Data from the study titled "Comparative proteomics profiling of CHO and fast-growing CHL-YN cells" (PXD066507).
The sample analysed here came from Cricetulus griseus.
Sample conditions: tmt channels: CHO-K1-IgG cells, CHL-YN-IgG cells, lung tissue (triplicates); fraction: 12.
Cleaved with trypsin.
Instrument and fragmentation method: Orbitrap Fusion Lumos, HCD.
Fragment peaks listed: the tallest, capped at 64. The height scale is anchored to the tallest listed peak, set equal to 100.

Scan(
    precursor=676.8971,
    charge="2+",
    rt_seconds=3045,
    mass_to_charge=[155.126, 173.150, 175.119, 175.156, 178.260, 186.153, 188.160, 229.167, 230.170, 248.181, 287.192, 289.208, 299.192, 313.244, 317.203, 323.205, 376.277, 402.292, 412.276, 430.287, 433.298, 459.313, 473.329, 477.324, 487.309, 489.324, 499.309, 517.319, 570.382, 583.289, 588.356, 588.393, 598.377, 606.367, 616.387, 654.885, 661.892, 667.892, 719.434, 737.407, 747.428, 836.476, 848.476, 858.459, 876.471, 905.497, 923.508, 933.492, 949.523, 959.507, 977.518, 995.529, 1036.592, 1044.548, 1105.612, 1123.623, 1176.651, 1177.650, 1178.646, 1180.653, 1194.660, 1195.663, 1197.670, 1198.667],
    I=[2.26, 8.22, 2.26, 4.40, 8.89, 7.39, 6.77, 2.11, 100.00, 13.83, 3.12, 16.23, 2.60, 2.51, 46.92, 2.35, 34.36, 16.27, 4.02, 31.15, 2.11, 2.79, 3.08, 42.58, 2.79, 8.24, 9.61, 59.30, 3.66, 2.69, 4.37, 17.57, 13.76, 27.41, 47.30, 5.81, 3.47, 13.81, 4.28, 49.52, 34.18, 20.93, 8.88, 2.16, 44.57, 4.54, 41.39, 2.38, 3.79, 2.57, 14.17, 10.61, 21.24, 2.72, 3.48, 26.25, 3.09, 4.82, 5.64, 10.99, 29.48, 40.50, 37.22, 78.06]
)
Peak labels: cleaved tag = 230.170 | a1 = 289.208 | b1 = 317.203 | y1 = 376.277 | a2 = 402.292 | b2-H2O = 412.276 | b2 = 430.287 | y2-H2O = 459.313 | y2 = 477.324 | a3 = 489.324 | b3-H2O = 499.309 | b3 = 517.319 | y3-H2O = 588.356 | a4 = 588.393 | b4-H2O = 598.377 | y3 = 606.367 | b4 = 616.387 | p-H2O^2 = 667.892 | a5 = 719.434 | y4 = 737.407 | b5 = 747.428 | y5 = 836.476 | a6 = 848.476 | b6-H2O = 858.459 | b6 = 876.471 | y6-H2O = 905.497 | y6 = 923.508 | a7 = 949.523 | b7-H2O = 959.507 | b7 = 977.518 | y7 = 1036.592
Putative peptide: [+229.1629]-SLSVMETK[+229.1629]
Estimated probability: 99%
Mods: a TMT 6/10/11-plex tag on the N-terminus and a TMT 6/10/11-plex tag on K8; Elemental formula: C53[13C]8H107N11[15N]2O18S; Calculated monoisotopic mass: 1351.7787 Da; Explained intensity: 68%; Bond coverage: 7 of 7; Protein's organism: Cricetulus griseus; Observed mass: 1351.780 Da